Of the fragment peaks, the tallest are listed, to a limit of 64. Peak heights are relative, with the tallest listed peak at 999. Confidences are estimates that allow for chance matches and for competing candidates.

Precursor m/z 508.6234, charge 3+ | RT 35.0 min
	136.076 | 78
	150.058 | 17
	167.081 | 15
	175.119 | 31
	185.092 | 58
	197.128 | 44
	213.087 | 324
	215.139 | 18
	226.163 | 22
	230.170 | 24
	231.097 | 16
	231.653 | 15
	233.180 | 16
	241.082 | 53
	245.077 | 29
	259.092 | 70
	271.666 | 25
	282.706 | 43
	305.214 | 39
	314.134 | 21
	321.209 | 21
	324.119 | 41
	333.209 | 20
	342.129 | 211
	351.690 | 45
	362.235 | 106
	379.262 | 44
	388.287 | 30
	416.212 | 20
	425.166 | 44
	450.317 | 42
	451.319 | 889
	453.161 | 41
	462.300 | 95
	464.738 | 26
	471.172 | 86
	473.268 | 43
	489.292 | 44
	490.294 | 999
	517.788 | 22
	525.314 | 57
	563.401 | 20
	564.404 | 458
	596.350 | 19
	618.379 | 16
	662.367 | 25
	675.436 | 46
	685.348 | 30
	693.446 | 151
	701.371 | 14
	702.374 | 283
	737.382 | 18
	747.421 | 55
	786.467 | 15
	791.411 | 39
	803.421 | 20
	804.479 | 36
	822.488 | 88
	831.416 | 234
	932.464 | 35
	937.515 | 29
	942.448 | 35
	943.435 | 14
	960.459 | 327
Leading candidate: [TMTpro]-GQPDEELK[TMTpro]
Confidence: 90%
PTMs: a TMTpro tag on the N-terminus and a TMTpro tag on K8
Backbone bonds with an ion: 7 of 7
Residues whose order the peaks leave open: none
Annotation:
185.092,int. PD-CO
213.087,int. PD
226.163,y1++
231.097,int. EE-CO
241.082,int. EE-H2O
245.077,int. DE
259.092,int. EE
282.706,y2++
305.214,cleaved tag
324.119,int. PDE-H2O
342.129,int. PDE
362.235,b1
451.319,y1
462.300,a2
471.172,int. PDEE
473.268,b2-NH3
490.294,b2
517.788,y6++
564.404,y2
675.436,y3-H2O
685.348,b4-NH3
693.446,y3
702.374,b4
803.421,a5
804.479,y4-H2O
822.488,y4
831.416,b5
932.464,a6
937.515,y5
942.448,b6-H2O
943.435,b6-NH3
960.459,b6

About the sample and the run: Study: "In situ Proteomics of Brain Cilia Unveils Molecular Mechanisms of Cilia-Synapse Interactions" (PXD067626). Species sampled: Mus musculus. Recorded for this sample: extract: streptavidin-enriched biotinylated proteins; fraction: fraction 1. The peptides come from proteins digested with trypsin. Fragmentation method: HCD.